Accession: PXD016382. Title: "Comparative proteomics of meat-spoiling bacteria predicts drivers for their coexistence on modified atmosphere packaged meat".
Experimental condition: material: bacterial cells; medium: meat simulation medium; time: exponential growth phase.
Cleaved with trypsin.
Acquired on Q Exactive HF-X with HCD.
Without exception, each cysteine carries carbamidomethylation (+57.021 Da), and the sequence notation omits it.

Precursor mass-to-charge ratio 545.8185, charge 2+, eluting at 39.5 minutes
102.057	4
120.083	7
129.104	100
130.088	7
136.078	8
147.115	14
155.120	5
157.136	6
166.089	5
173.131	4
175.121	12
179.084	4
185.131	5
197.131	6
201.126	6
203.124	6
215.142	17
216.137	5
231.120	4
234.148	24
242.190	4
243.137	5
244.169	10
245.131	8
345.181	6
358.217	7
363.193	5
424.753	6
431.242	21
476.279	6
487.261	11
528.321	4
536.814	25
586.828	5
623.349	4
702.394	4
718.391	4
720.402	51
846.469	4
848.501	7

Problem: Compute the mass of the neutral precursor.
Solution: 1089.622 Da, from (m/z − 1.00728) × 2.

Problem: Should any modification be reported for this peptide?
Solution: None.

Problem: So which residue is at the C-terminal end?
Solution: Lysine (K)

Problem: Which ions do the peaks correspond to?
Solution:
y1+ 147.115
y2+ 234.148
y3+ 363.193
y4+ 476.279
y5+ 623.349
y6+ 720.402
y7+ 848.501
y7++ 424.753
b2+ 243.137
y1-H2O+ 129.104
y1-NH3+ 130.088
y2-H2O+ 216.137
y3-H2O+ 345.181
y6-H2O+ 702.394
a1+ 102.057
a2+ 215.142
p-H2O++ 536.814
internal LK 242.190
internal PF 245.131
internal PFL 358.217
internal PFLE 487.261
Imm-F 120.083

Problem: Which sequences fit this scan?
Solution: ELKPFLESK
Est. probability: 0.99